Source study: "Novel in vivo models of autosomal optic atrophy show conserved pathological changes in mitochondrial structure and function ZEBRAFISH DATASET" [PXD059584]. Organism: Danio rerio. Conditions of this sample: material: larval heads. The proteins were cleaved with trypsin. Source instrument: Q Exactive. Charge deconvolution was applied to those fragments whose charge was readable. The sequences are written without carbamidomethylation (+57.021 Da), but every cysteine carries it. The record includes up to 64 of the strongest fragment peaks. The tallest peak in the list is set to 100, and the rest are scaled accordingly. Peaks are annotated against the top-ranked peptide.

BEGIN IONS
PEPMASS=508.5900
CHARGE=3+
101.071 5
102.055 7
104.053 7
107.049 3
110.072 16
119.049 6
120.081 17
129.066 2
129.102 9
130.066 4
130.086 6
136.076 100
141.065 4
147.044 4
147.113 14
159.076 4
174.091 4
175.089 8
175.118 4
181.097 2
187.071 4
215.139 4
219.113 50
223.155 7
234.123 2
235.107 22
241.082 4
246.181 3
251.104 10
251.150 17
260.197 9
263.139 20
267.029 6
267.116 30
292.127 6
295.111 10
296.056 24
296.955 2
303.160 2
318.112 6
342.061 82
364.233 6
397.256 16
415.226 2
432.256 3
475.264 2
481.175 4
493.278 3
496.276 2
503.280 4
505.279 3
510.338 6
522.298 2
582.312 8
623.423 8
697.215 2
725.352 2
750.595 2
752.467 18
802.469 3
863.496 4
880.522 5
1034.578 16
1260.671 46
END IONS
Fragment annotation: 147.113 (y1+ +K) | 260.197 (y2+ +I) | 397.256 (y3+ +H) | 510.338 (y4+ +L) | 623.423 (y5+ +L) | 752.467 (y6+ +E) | 880.522 (y7+ +Q) | 522.298 (y8++ +Y) | 295.111 (b2+ +YM) | 481.175 (b4+ +AD) | 129.102 (y1-H2O+) | 130.086 (y1-NH3+) | 863.496 (y7-NH3+) | 432.256 (y7-NH3++) | 267.116 (a2+) | 318.112 (int. MAD) | 364.233 (int. LLH) | 493.278 (int. ELLH) | 101.071 (Q immonium) | 102.055 (E immonium) | 104.053 (M immonium) | 110.072 (H immonium) | 136.076 (Y immonium)
Peptide candidates:
  YMADYQELLHIK (prob. 99%)
Elemental formula: C70H106N16O20S | Mass error: -0.5 ppm | Share of listed intensity explained: 41% | Cleavages seen: 9 of 11